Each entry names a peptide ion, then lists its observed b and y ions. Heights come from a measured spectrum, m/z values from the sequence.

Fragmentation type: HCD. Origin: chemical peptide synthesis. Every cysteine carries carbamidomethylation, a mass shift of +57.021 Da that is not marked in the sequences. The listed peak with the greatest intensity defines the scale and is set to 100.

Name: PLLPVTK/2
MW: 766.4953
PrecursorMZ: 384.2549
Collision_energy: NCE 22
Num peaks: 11
147.11 13 y1
211.14 65 b2
248.16 17 y2
324.23 22 b3
347.23 2 y3
421.28 3 b4
444.28 59 y4
520.35 7 b5
557.37 100 y5
621.40 4 b6
670.45 58 y6

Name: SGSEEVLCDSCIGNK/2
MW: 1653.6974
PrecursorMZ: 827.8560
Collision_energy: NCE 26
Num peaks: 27
145.06 2 b2
147.11 4 y1
232.09 5 b3
261.16 5 y2
318.18 30 y3
361.14 7 b4
431.26 9 y4
490.18 22 b5
533.74 1 y9++
589.25 31 b6
591.29 6 y5
678.32 15 y6
702.33 16 b7
712.31 3 y12++
755.83 2 y13++
793.35 26 y7
862.36 5 b8
953.38 79 y8
977.39 4 b9
1064.42 3 b10
1066.47 100 y9
1165.53 36 y10
1224.45 3 b11
1294.58 19 y11
1337.53 4 b12
1423.62 3 y12
1508.60 2 b14

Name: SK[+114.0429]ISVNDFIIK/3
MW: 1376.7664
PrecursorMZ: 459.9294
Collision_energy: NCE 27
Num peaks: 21
147.11 23 y1
260.20 24 y2
260.68 4 y4++
265.65 9 b4++
330.18 29 b2
372.21 3 b6++
373.28 22 y3
375.21 5 y6++
443.26 27 b3
520.35 30 y4
524.81 3 y9++
530.29 40 b4
629.36 25 b5
635.38 41 y5
749.42 100 y6
848.49 17 y7
858.43 9 b7
935.52 16 y8
1005.50 6 b8
1048.60 3 y9
1118.58 3 b9

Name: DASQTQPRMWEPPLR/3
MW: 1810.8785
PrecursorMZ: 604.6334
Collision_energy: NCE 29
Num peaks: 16
175.12 7 y1
187.07 28 b2
241.66 6 y4++
274.10 5 b3
402.16 2 b4
482.31 39 y4
503.21 3 b5
542.79 2 y8++
591.32 66 y9++
611.35 3 y5
655.35 28 y10++
705.87 100 y11++
769.90 38 y12++
797.43 5 y6
813.41 98 y13++
928.47 4 y7

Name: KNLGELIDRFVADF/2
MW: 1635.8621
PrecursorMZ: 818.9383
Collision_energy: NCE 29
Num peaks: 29
166.09 7 y1
243.15 12 b2
281.11 10 y2
352.15 4 y3
356.23 14 b3
413.25 4 b4
451.22 2 y4
520.30 2 b9++
542.29 11 b5
593.83 8 b10++
598.29 2 y5
643.37 48 b11++
655.38 9 b6
678.89 39 b12++
736.40 100 b13++
754.39 17 y6
754.89 1 y13++
768.46 7 b7
869.42 13 y7
883.49 9 b8
982.50 14 y8
1039.59 1 b9
1095.58 14 y9
1186.66 2 b10
1224.63 4 y10
1281.65 16 y11
1285.73 2 b11
1394.73 6 y12
1508.77 1 y13

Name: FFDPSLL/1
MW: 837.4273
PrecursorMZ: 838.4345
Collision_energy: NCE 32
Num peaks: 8
245.19 27 y2
295.14 15 b2
332.22 11 y3
410.17 54 b3
429.27 100 y4
544.30 9 y5
594.26 9 b5
707.34 16 b6

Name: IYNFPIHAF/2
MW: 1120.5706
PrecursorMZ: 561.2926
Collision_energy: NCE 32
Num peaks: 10
166.09 67 y1
237.12 5 y2
277.15 49 b2
374.18 96 y3
391.20 29 b3
487.27 13 y4
584.32 100 y5
731.39 38 y6
845.43 76 y7
1008.49 40 y8

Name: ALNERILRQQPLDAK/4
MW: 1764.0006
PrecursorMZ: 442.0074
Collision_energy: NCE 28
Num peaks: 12
147.11 9 y1
185.13 7 b2
218.15 48 y2
333.18 3 y3
446.61 2 y11+++
489.62 4 y12+++
527.63 100 y13+++
534.81 1 y9++
543.31 3 y5
565.33 53 y14+++
611.85 12 b10++
774.44 5 b13++

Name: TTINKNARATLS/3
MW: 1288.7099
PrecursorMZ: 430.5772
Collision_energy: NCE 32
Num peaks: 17
106.05 100 y1
203.10 58 b2
219.13 9 y2
430.23 8 b4
430.75 8 y8++
450.26 13 b8++
485.78 18 b9++
487.77 21 y9++
536.30 36 b10++
544.31 11 y10++
547.32 7 y5
594.84 6 y11++
618.36 21 y6
732.40 38 y7
860.49 18 y8
974.54 17 y9
1071.59 6 b10